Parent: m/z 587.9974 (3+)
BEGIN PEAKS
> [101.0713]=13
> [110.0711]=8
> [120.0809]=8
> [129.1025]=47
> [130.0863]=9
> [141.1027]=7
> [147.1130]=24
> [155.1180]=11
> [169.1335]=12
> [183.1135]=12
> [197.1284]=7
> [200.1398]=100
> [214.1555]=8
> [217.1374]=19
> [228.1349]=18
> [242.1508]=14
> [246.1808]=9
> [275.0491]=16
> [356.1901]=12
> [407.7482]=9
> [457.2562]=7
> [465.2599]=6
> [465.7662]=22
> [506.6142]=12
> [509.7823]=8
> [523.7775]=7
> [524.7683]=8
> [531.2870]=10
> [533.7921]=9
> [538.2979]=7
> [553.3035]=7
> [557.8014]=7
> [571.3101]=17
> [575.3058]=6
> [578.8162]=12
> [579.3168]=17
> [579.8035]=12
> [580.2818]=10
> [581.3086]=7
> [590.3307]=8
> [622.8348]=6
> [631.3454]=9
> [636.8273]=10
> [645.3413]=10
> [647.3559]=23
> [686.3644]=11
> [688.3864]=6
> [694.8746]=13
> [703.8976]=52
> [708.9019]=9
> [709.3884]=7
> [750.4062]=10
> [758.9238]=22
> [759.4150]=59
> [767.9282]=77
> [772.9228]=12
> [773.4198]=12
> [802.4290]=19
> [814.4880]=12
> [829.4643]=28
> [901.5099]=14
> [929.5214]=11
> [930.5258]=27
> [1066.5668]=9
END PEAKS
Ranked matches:
1. NIQLNLHDGRNQIVK | 99%
Modifications: none
Elemental formula: C75H128N26O23
Calculated monoisotopic mass: 1760.9646 Da
Precursor mass error: +3.3 ppm
Intensity explained: 55%
Neutral mass: 1760.970 Da
Specificity: one end was not made by the enzyme
Ions assigned: a2 = 200.1398 | y13^2 = 767.9282 | y13-NH3^2 = 759.4150 | y12^2 = 703.8976 | y1-H2O = 129.1025 | y1 = 147.1130 | y11^2 = 647.3559 | y13-H2O^2 = 758.9238 | b2 = 228.1349 | internal-IQ = 242.1508 | imm(Q) = 101.0713 | b3 = 356.1901 | y7 = 814.4880 | y8 = 929.5214 | y2 = 246.1808 | y9^2 = 533.7921 | y9 = 1066.5668 | y1-NH3 = 130.0863 | y7^2 = 407.7482 | internal-IQ-CO = 214.1555 | y10^2 = 590.3307 | imm(H) = 110.0711 | b10^2 = 581.3086 | y8^2 = 465.2599

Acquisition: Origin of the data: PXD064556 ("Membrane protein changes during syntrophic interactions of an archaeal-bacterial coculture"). Species in the dataset: Nitratidesulfovibrio vulgaris str. Hildenborough and Methanococcus maripaludis S2. Conditions of this sample: treatment: monoculture; material: whole cells; medium: CCMA medium, anaerobic, 37 °C; time: stationary phase. The digestion used trypsin. The instrument was Orbitrap Exploris 480, and the fragmentation method was HCD.